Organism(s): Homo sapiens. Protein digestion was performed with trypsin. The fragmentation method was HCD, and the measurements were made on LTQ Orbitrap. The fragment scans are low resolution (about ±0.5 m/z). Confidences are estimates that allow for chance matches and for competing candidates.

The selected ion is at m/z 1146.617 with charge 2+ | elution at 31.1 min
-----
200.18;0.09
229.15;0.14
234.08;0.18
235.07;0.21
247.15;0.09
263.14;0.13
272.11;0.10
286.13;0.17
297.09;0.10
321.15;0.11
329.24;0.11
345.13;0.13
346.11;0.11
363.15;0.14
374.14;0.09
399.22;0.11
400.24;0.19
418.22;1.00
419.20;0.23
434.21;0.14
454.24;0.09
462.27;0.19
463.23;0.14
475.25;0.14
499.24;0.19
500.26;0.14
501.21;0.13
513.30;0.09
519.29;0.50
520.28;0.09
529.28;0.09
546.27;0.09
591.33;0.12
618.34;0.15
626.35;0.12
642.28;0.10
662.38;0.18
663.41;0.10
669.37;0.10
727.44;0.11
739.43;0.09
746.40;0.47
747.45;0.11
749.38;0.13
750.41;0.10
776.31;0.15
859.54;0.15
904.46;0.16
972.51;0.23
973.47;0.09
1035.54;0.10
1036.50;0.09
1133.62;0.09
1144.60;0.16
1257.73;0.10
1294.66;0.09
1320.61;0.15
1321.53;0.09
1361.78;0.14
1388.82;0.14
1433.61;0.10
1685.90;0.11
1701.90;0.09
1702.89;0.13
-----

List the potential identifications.
KAYVEANQMLGDLIKVTPSSK
Assignment confidence: 99%

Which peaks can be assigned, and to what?
418.22 [y4] | 519.29 [y5] | 746.40 [y7] | 419.20 [y4 M+1] | 972.51 [y9] | 400.24 [y4-H2O] | 462.27 [b4] | 234.08 [y2] | 662.38 [b6] | 1144.60 [y11] | 904.46 [b8] | 1320.61 [b12] | 618.34 [y6] | 776.31 [b7] | 859.54 [y8] | 434.21 [a4] | 363.15 [b3] | 1388.82 [y13] | 345.13 [b3-H2O] | 591.33 [b5] | 321.15 [y3] | 747.45 [y7 M+1] | 1433.61 [b13] | 1257.73 [y12] | 1035.54 [b9] | 663.41 [b6 M+1] | 520.28 [y5 M+1] | 1701.90 [y16] | 200.18 [b2] | 1321.53 [b12 M+1] | 973.47 [y9 M+1]

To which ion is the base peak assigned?
m/z: 418.22 | Ion: y4 | Description: the last 4 residues (PSSK), charge 1+

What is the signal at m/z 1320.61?
m/z 1320.61 is due to b12, that is, the first 12 residues (KAYVEANQMLGD), charge 1+.

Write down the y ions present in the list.
y2, y3, y4, y5, y6, y7, y8, y9, y11, y12, y13 and y16.

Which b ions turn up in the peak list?
b2, b3, b4, b5, b6, b7, b8, b9, b12 and b13.